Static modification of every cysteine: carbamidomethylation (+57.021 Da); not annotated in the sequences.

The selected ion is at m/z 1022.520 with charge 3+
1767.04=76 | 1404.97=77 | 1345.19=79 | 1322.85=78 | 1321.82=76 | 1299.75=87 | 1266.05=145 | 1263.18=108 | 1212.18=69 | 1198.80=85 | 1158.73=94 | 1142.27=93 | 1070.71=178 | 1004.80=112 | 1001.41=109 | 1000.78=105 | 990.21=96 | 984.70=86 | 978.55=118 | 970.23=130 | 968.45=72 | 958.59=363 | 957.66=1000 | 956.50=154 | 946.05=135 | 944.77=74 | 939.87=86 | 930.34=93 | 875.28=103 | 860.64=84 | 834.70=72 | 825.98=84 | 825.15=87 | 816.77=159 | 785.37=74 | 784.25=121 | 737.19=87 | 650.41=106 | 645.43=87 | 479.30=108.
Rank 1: TEEEEFR[Label:13C(6)15N(4)]NIYNMTVTQIPTNK[Label:13C(6)15N(2)]PVQR[Label:13C(6)15N(4)]
Conf.: 0.90
Formula: C113[13C]18H209N27[15N]10O44S; Theoretical neutral mass: 3064.5282 Da; Cleavages seen: 10 of 24; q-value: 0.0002; Protein: Protein translocase subunit SecA 1 (secA1, A6QF62); Measured neutral mass: 3064.538 Da
Peak annotations: 957.66 is y8, 958.59 is y8 isotope, 1070.71 is y9, 784.25 is b12(2+), 479.30 is y8(2+), 650.41 is y11(2+), 1158.73 is b9, 1142.27 is y19-H2O(2+), 645.43 is y5, 1299.75 is y11, 1198.80 is y10, 860.64 is y7, 1322.85 is b10 isotope, 1767.04 is b14, 1321.82 is b10, 834.70 is b13(2+)

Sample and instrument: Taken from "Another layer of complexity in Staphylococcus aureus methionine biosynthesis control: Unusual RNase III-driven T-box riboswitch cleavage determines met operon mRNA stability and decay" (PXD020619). The sample analysed here came from Staphylococcus aureus subsp. aureus str. Newman. The sample was digested using trypsin. Fragmentation: CID. MS2 resolution: low (0.5 m/z tolerance).